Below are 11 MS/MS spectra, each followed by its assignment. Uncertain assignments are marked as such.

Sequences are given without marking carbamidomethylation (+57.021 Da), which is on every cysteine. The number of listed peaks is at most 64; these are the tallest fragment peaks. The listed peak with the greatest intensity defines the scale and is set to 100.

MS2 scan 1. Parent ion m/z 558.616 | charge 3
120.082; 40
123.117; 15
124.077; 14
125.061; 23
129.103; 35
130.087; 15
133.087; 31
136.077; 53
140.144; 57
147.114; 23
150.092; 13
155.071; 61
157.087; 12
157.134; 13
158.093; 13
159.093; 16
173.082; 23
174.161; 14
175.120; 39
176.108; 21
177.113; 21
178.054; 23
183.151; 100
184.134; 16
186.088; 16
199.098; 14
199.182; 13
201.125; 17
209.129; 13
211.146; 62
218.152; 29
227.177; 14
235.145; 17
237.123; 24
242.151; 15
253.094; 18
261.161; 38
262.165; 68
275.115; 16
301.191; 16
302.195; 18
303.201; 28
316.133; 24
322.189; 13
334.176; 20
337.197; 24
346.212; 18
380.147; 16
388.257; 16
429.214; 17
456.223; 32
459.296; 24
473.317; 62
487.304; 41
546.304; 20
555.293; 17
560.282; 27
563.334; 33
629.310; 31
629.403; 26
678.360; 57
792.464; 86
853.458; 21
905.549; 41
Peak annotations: 147.114 is y1 +K; 456.223 is y4 +HDG; 555.293 is y5 +V; 853.458 is y8 +ANI; 678.360 is b12^2; 129.103 is y1-H2O; 130.087 is y1-NH3; 136.077 is imm Y
Sequence: NTTYDLIANIVHDGK
Confidence: fair
Not ruled out: PLFHGDSEIDQLFR (speculative)
The evidence is split between these peptides.

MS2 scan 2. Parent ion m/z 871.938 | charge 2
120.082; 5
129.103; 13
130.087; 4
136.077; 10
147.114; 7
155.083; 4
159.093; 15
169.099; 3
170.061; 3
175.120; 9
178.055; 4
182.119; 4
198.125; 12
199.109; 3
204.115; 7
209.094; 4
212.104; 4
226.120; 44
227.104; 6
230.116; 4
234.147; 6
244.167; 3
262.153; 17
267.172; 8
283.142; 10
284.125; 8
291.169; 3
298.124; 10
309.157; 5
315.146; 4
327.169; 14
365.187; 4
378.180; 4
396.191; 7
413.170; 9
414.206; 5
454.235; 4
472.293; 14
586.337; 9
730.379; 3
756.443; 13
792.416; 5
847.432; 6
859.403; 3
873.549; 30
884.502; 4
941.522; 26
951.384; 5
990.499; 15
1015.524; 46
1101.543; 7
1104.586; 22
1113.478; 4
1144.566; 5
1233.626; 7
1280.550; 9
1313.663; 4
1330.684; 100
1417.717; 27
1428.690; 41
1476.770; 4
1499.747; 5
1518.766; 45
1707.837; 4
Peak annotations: 147.114 is y1 +K; 234.147 is y2 +S; 291.169 is y3 +G; 454.235 is y4 +Y; 730.379 is y6 +YL; 990.499 is y8 +PY; 1499.747 is y13; 129.103 is y1-H2O; 130.087 is y1-NH3; 1101.543 is y9-NH3; 1313.663 is y11-H2O; 226.120 is b2-H2O; 227.104 is b2-NH3; 136.077 is imm Y
Sequence: DKPANVQPYYLYGSK
Confidence: firm
Not ruled out: none close

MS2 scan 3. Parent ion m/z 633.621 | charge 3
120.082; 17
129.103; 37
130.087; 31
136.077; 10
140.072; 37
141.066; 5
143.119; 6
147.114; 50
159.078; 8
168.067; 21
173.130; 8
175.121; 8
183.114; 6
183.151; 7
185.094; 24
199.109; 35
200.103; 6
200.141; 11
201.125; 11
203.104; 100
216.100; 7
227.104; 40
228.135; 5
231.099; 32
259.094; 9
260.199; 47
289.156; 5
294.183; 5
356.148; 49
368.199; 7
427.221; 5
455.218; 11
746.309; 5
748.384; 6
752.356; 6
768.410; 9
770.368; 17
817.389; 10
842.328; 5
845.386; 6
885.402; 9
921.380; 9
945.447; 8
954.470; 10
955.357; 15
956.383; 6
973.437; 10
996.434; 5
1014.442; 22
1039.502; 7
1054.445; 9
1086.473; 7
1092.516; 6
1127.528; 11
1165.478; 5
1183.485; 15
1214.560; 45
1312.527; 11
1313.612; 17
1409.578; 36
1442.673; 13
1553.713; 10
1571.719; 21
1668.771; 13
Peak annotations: 147.114 is y1 +K; 260.199 is y2 +L; 748.384 is y7; 885.402 is y8 +D[Cation:Na]; 1014.442 is y9 +E; 1127.528 is y10 +I; 1214.560 is y11 +S; 1442.673 is y13 +EV; 1571.719 is y14 +E; 1668.771 is y15 +P; 231.099 is b2 +TE; 129.103 is y1-H2O; 130.087 is y1-NH3; 996.434 is y9-H2O; 1553.713 is y14-H2O; 203.104 is a2; 141.066 is SA-H2O internal; 159.078 is SA internal; 173.130 is SI-CO internal; 183.114 is SI-H2O internal; 199.109 is EP-CO internal; 200.103 is AQ internal; 201.125 is SI internal; 216.100 is QS internal; 227.104 is EP internal; 259.094 is EE internal; 356.148 is EPE internal; 455.218 is PEEV internal
Sequence: TEPEEVSIEDSAQSDLK + a sodium ion in place of a proton (+21.982 Da) (site open)
Confidence: good
Not ruled out: none close

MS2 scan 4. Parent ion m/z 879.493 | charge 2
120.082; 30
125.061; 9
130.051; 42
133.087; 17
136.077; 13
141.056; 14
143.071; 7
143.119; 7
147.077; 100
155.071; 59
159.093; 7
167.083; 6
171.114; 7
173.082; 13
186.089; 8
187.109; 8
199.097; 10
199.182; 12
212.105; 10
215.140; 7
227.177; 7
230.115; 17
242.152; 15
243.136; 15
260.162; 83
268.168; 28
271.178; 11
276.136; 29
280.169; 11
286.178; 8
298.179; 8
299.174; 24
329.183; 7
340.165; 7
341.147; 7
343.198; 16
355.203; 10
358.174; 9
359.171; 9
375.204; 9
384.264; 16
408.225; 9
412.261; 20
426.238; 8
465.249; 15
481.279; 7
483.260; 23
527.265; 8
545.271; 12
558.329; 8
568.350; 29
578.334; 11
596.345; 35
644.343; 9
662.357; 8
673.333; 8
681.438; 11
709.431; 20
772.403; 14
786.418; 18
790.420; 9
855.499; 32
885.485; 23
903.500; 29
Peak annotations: 147.077 is y1 +Q; 260.162 is y2 +L; 558.329 is y6; 855.499 is y9 +PSL; 187.109 is b2 +VS; 286.178 is b3 +V; 662.357 is b6 +FQT; 790.420 is b7 +Q; 903.500 is b8 +L; 130.051 is y1-NH3; 242.152 is y2-H2O; 243.136 is y2-NH3; 412.261 is y4-H2O; 268.168 is b3-H2O; 644.343 is b6-H2O; 772.403 is b7-H2O; 885.485 is b8-H2O; 143.119 is LG-CO internal; 171.114 is LG internal; 186.089 is GAG internal; 199.182 is LL-CO internal; 212.105 is QT-H2O internal; 227.177 is LL internal; 230.115 is QT internal; 276.136 is FQ internal; 280.169 is LPS-H2O internal; 298.179 is LPS internal; 299.174 is LGAG internal; 329.183 is SLGA internal; 340.165 is QTQ-H2O internal; 343.198 is TQL internal; 355.203 is PSLG internal; 358.174 is QTQ internal; 375.204 is VFQ internal; 426.238 is QLPS internal; 483.260 is PSLGAG internal; 120.082 is imm F
Sequence: VSVFQTQLPSLGAGLLQ
Confidence: firm
Not ruled out: none close

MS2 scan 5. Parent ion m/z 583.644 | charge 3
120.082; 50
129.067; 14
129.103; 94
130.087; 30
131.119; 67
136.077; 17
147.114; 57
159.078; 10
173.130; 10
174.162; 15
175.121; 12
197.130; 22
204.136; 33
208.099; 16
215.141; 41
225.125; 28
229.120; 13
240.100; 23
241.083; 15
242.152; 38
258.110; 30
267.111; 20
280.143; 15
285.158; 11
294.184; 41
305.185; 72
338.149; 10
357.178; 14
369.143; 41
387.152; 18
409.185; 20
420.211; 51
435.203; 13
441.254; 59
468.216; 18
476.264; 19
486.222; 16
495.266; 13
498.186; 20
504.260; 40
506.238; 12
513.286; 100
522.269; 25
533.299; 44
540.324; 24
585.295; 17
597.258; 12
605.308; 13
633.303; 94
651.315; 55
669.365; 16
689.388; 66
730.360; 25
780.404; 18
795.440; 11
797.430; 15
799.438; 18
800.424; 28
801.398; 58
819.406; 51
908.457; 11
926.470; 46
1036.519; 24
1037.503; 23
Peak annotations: 147.114 is y1 +K; 204.136 is y2 +G; 305.185 is y3 +T; 420.211 is y4 +D; 533.299 is y5 +L; 689.388 is y7 +GV; 522.269 is b5; 651.315 is b6 +E; 819.406 is b8 +PA; 129.103 is y1-H2O; 130.087 is y1-NH3; 799.438 is y8-H2O; 800.424 is y8-NH3; 225.125 is b2-H2O; 504.260 is b5-H2O; 633.303 is b6-H2O; 730.360 is b7-H2O; 801.398 is b8-H2O; 215.141 is a2; 159.078 is TG internal; 229.120 is LD internal; 242.152 is IQ internal; 267.111 is HE internal; 280.143 is AAH internal; 285.158 is QGV internal; 338.149 is AHE internal; 409.185 is AAHE internal; 435.203 is AHEP internal
Sequence: ELAAHEPAIQGVLDTGK
Confidence: firm
Not ruled out: none close

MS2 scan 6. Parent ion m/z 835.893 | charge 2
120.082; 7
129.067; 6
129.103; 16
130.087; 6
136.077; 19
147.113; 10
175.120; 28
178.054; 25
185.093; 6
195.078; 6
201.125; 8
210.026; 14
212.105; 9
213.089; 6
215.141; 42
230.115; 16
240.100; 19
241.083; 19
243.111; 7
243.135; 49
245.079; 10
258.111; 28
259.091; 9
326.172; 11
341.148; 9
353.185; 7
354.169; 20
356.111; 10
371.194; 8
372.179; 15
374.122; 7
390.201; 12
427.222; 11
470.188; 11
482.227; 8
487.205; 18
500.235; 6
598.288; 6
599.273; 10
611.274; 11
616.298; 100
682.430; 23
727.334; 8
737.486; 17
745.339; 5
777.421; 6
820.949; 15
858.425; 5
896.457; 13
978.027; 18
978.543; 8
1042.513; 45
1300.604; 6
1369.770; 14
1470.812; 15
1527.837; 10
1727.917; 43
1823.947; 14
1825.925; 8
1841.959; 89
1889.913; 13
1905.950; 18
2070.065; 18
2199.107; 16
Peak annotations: 147.113 is y1 +K; 390.201 is y3 +NE; 616.298 is y5 +PE; 745.339 is y6 +E; 858.425 is y7 +L; 1042.513 is y9 +PS; 1300.604 is y11 +EE; 258.111 is b2 +QE; 371.194 is b3 +I; 500.235 is b4 +E; 129.103 is y1-H2O; 130.087 is y1-NH3; 598.288 is y5-H2O; 599.273 is y5-NH3; 727.334 is y6-H2O; 240.100 is b2-H2O; 241.083 is b2-NH3; 353.185 is b3-H2O; 354.169 is b3-NH3; 482.227 is b4-H2O; 611.274 is b5-H2O; 230.115 is a2; 341.148 is PEN internal; 372.179 is EIE internal; 427.222 is EPSL internal; 470.188 is EPEN internal
Sequence: QEIEEPSLEPENEK
Confidence: firm
Not ruled out: none close

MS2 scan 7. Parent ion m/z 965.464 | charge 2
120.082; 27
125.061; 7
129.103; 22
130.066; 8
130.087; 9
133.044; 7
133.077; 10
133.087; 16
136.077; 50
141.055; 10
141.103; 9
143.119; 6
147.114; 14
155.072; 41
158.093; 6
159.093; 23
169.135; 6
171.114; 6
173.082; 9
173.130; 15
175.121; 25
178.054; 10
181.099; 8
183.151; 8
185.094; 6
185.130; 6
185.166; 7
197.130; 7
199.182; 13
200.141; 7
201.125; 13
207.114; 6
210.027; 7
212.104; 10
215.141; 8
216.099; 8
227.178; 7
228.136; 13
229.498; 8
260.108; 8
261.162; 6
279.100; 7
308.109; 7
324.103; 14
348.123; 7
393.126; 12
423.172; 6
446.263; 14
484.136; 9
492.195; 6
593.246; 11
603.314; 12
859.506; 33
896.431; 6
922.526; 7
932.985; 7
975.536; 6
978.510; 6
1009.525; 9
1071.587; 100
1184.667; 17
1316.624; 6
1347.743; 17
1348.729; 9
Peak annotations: 175.121 is y1 +R; 859.506 is y9; 1071.587 is y11 +PD; 1184.667 is y12 +L; 1347.743 is y13 +Y; 324.103 is b2 +YC; 484.136 is b3 +C; 158.093 is y1-NH3; 423.172 is CVY internal; 133.044 is imm C(cam); 136.077 is imm Y
Sequence: YCCVYLPDGTASLALAR
Confidence: good
Not ruled out: none close

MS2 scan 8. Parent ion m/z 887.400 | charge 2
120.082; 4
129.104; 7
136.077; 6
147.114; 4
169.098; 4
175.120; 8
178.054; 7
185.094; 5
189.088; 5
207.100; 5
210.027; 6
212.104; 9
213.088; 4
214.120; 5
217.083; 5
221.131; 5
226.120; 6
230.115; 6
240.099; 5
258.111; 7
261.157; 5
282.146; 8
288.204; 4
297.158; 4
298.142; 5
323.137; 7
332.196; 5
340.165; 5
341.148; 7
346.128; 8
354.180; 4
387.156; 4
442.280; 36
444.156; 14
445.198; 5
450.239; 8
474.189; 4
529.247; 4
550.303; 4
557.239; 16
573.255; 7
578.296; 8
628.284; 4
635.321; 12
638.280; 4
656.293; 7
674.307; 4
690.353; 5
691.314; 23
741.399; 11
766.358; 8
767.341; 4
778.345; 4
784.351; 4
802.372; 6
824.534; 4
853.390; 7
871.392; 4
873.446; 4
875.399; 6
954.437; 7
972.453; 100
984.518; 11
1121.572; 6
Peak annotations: 207.100 is y2 +ST; 691.314 is y8; 778.345 is y9 +S; 875.399 is y10 +P; 972.453 is y11 +P; 445.198 is b4; 573.255 is b5 +Q; 674.307 is b6 +T; 802.372 is b7 +Q; 189.088 is y2-H2O; 954.437 is y11-H2O; 169.098 is b2-H2O; 298.142 is b3-H2O; 656.293 is b6-H2O; 784.351 is b7-H2O; 226.120 is PAG internal; 282.146 is PPS internal; 297.158 is PAGA internal; 346.128 is SEE internal; 354.180 is PAGAG internal; 387.156 is EEQ internal; 450.239 is PPSPA internal; 474.189 is SEEQ internal
Sequence: VSEEQTQPPSPAGAGMST
Confidence: good
Not ruled out: none close

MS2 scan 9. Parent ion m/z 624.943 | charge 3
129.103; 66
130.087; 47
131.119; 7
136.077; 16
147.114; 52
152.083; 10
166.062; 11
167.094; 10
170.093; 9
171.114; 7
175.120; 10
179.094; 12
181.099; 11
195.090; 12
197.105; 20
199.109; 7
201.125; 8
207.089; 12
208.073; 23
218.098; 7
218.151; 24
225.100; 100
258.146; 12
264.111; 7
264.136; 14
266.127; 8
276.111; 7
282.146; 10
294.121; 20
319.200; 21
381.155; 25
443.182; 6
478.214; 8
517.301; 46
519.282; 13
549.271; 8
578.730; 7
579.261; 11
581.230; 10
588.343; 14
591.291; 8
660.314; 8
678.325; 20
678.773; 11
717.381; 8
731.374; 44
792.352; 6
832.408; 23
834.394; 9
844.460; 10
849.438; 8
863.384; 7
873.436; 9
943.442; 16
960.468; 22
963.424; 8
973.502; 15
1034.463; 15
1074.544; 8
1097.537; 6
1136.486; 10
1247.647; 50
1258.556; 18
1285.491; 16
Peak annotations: 147.114 is y1 +K; 218.151 is y2 +A; 319.200 is y3 +T; 517.301 is y5 +PT; 588.343 is y6 +A; 717.381 is y7 +E; 832.408 is y8 +D; 960.468 is y9 +Q; 1097.537 is y10 +H; 549.271 is y10^2; 225.100 is b2 +SH; 578.730 is b10^2; 1285.491 is b11 +E; 678.773 is b12^2 +A; 129.103 is y1-H2O; 130.087 is y1-NH3; 201.125 is y2-NH3; 207.089 is b2-H2O; 294.121 is b3-H3PO4; 381.155 is b4-H3PO4; 478.214 is b5-H3PO4; 678.325 is b7-H3PO4; 943.442 is b9-H3PO4; 1258.556 is b12-H3PO4; 197.105 is a2; 171.114 is PT-CO internal; 181.099 is PT-H2O internal; 199.109 is PT internal; 266.127 is HQ internal
Sequence: SHS[Phospho]SPSLHQDEAPTTAK
Confidence: tentative
Not ruled out: SHSS[Phospho]PSLHQDEAPTTAK (speculative); SHSSPS[Phospho]LHQDEAPTTAK (speculative)
Same sequence; the site is what is uncertain.

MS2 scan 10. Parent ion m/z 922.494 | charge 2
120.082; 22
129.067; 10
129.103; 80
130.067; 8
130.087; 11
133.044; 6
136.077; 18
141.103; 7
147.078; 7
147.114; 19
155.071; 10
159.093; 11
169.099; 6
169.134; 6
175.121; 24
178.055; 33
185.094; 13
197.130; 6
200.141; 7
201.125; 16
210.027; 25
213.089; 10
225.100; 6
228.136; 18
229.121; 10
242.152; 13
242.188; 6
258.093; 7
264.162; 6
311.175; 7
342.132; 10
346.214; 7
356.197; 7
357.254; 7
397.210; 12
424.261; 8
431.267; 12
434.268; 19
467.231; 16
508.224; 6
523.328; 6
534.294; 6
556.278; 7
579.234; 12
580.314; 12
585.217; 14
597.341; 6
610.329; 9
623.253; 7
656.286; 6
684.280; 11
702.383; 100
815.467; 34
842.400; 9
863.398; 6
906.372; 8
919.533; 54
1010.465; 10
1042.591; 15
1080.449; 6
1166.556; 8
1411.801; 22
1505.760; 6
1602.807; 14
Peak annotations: 147.114 is y1 +K; 397.210 is y3 +SY; 610.329 is y5 +NV; 919.533 is y8 +PVL; 1505.760 is y14; 1602.807 is y15 +P; 242.188 is b2 +LK; 129.103 is y1-H2O; 130.087 is y1-NH3; 136.077 is imm Y
Sequence: LKPDEGGEVPVLNVSYK
Confidence: good
Not ruled out: none close

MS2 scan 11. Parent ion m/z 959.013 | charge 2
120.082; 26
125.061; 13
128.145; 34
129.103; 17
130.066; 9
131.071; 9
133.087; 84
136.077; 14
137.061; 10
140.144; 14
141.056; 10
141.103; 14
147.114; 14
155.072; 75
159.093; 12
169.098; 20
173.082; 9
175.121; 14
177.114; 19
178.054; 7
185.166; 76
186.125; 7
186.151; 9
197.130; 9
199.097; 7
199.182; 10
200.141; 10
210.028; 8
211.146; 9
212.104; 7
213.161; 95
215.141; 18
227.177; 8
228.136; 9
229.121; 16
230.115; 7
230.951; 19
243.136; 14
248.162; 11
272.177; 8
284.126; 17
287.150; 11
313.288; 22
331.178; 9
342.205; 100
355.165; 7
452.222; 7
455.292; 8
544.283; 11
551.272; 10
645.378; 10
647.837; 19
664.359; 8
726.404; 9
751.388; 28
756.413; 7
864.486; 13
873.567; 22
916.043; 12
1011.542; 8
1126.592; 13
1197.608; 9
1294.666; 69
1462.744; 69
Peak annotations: 147.114 is y1 +K; 248.162 is y2 +T; 551.272 is y5 +SSE; 664.359 is y6 +L; 751.388 is y7 +S; 1011.542 is y9 +FL; 1197.608 is y11 +AD; 1294.666 is y12 +P; 647.837 is y12^2; 1462.744 is y14 +PA; 213.161 is b2 +IV; 342.205 is b3 +E; 455.292 is b4 +L; 129.103 is y1-H2O; 185.166 is a2; 141.103 is PA-CO internal; 169.098 is PA internal; 211.146 is LP internal; 215.141 is EL-CO internal; 229.121 is VE internal; 243.136 is EL internal; 284.126 is PAD internal; 355.165 is APAD internal; 544.283 is PADFL internal; 120.082 is imm F
Sequence: IVELPAPADFLSLSSETK
Confidence: firm
Not ruled out: none close

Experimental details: The sample originates from Homo sapiens. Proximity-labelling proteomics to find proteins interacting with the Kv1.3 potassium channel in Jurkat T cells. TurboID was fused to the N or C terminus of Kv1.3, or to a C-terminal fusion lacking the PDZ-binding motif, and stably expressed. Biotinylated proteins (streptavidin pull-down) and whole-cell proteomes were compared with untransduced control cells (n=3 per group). The digest was prepared with trypsin. Mass spectrometer: Q Exactive. Multiply charged fragments may be listed at their singly charged m/z, since the data were charge-deconvoluted.